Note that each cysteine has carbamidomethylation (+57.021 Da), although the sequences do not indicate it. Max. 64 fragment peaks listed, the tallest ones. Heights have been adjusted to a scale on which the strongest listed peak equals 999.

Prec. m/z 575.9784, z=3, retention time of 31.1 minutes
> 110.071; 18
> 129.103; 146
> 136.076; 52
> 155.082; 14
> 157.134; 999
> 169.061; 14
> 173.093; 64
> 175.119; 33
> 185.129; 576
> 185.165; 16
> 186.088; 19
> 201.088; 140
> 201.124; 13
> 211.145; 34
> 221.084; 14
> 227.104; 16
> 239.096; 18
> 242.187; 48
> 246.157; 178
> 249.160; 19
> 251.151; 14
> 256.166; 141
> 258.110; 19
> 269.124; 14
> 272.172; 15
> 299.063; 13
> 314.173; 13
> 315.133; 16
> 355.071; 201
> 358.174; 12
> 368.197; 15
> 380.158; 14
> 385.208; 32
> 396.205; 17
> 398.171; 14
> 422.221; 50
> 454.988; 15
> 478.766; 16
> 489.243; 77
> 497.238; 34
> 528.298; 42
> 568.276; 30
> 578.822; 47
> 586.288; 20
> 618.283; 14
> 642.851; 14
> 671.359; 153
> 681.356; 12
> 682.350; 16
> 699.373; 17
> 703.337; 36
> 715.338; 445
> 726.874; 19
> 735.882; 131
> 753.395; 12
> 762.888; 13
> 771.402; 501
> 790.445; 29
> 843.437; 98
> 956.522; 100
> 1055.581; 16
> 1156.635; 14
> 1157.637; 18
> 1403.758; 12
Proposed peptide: ALAEGQTVLKPEGGEAR, 99%
Calculated mass: 1724.9057 Da | Error: +4.4 ppm | Share of listed intensity explained: 82% | Bonds covered: 13 of 16 | Protein match: E3 ubiquitin-protein ligase RNF19B (RNF19B, Q6ZMZ0) | Taxon: Homo sapiens | Precursor neutral mass: 1724.913 Da | Order taken from the database: A1-L2, G13-E15
Labelled peaks: 157.134 (a2), 185.129 (b2), 771.402 (y15^2), 715.338 (y7), 246.157 (y2), 671.359 (y13^2), 256.166 (b3), 201.088 (internal AE), 735.882 (y14^2), 956.522 (y9), 843.437 (y8), 489.243 (y5), 173.093 (internal AE-CO), 422.221 (y8^2), 242.187 (internal LK), 578.822 (y11^2), 528.298 (y10^2), 175.119 (y1), 385.208 (b4), 186.088 (internal GQ), 258.110 (internal AEG), 726.874 (y14-H2O^2), 1157.637 (y11 13C), 1055.581 (y10), 227.104 (internal PE), 478.766 (y9^2), 315.133 (internal EGQ), 642.851 (y12^2), 1156.635 (y11), 618.283 (y6), 762.888 (y15-NH3^2), 201.124 (internal TV), 314.173 (internal LAE), 358.174 (y7^2)

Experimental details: Material from Homo sapiens was analysed. Spectra were acquired by HCD fragmentation.